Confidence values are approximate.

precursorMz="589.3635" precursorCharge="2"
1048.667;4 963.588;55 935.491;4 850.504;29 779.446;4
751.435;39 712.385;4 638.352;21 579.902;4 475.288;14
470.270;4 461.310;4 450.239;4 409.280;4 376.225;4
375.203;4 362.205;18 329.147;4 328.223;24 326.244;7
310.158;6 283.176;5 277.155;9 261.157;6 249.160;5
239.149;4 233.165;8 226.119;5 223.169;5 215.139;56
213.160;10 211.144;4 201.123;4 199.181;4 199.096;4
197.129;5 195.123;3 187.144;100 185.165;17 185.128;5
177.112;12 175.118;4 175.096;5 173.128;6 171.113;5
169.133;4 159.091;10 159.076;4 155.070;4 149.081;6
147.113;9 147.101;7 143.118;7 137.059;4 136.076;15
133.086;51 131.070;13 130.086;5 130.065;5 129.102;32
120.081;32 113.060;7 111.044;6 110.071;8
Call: TILVLYLTNK, confident, 99%
PTMs: none | Formula: C56H96N12O15 | Theoretical neutral mass: 1176.7118 Da | Precursor error: +0.5 ppm | Explained intensity: 62% | Backbone bonds with an ion: 8 of 9 | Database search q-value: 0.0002
Fragment assignments:
1048.667;4 [?] 963.588;55 [y8] 935.491;4 [?] 850.504;29 [y7] 779.446;4 [?]
751.435;39 [y6] 712.385;4 [?] 638.352;21 [y5] 579.902;4 [?] 475.288;14 [y4]
470.270;4 [?] 461.310;4 [?] 450.239;4 [?] 409.280;4 [b4-H2O] 376.225;4 [y6++]
375.203;4 [?] 362.205;18 [y3] 329.147;4 [?] 328.223;24 [b3] 326.244;7 [internal ILV]
310.158;6 [?] 283.176;5 [?] 277.155;9 [internal LY] 261.157;6 [y2] 249.160;5 [internal LY-CO]
239.149;4 [?] 233.165;8 [?] 226.119;5 [?] 223.169;5 [?] 215.139;56 [b2]
213.160;10 [internal LV] 211.144;4 [?] 201.123;4 [?] 199.181;4 [?] 199.096;4 [?]
197.129;5 [b2-H2O] 195.123;3 [?] 187.144;100 [a2] 185.165;17 [internal LV-CO] 185.128;5 [?]
177.112;12 [?] 175.118;4 [?] 175.096;5 [?] 173.128;6 [?] 171.113;5 [?]
169.133;4 [?] 159.091;10 [?] 159.076;4 [?] 155.070;4 [?] 149.081;6 [?]
147.113;9 [y1] 147.101;7 [?] 143.118;7 [?] 137.059;4 [?] 136.076;15 [imm(Y)]
133.086;51 [?] 131.070;13 [?] 130.086;5 [y1-NH3] 130.065;5 [?] 129.102;32 [y1-H2O]
120.081;32 [?] 113.060;7 [?] 111.044;6 [?] 110.071;8 [?]

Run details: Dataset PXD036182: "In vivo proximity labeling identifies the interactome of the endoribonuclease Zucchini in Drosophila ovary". Organism of origin: Drosophila melanogaster. Sample details: material: ovary; extract: streptavidin-enriched biotinylated peptides. The digestion used trypsin. Which instrument and fragmentation? Orbitrap Eclipse and HCD.